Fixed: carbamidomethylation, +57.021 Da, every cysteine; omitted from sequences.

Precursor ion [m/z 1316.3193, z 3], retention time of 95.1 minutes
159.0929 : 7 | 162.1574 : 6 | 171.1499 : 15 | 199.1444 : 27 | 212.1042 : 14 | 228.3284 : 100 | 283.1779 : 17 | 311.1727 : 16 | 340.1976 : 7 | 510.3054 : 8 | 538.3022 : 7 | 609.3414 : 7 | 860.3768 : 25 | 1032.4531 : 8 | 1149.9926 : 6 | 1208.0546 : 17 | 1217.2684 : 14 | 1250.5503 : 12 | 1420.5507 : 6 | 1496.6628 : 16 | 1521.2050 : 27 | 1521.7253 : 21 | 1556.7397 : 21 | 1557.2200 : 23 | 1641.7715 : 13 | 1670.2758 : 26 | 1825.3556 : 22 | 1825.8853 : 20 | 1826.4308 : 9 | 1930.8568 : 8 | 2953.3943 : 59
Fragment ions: 860.3768 -> y7+ | 1250.5503 -> y11+ | 1496.6628 -> y13+ +FV | 1930.8568 -> y17+ | 1208.0546 -> y21++ | 1521.2050 -> y27++ | 1556.7397 -> y28++ +A | 1641.7715 -> y30++ +GL | 1670.2758 -> y31++ +G | 1825.3556 -> y35++ | 199.1444 -> b2+ +VV | 1149.9926 -> y20-NH3++ | 171.1499 -> a2+ | 212.1042 -> internal-PGG | 311.1727 -> internal-VPGG
Possible identities:
* VVVPGGVGGLASPTLLDVNRDGVYDFVFAGDYGGNMYR	0.90
Formula: C178H268N46O54S | Theoretical neutral mass: 3945.9360 Da | Error: +0.0 ppm | Matched intensity: 45% | Bond coverage: 11 of 37 | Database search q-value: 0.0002 | From protein: PilC1 (pilC1, B6SE66)

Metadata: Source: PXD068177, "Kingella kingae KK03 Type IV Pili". The sample material stems from Kingella kingae PYKK081. Sample conditions: strain: KK03; genotype: wild type; material: purified type IV pili; medium: chocolate agar. Proteolysis was carried out with trypsin. These spectra were measured on Orbitrap Exploris 480.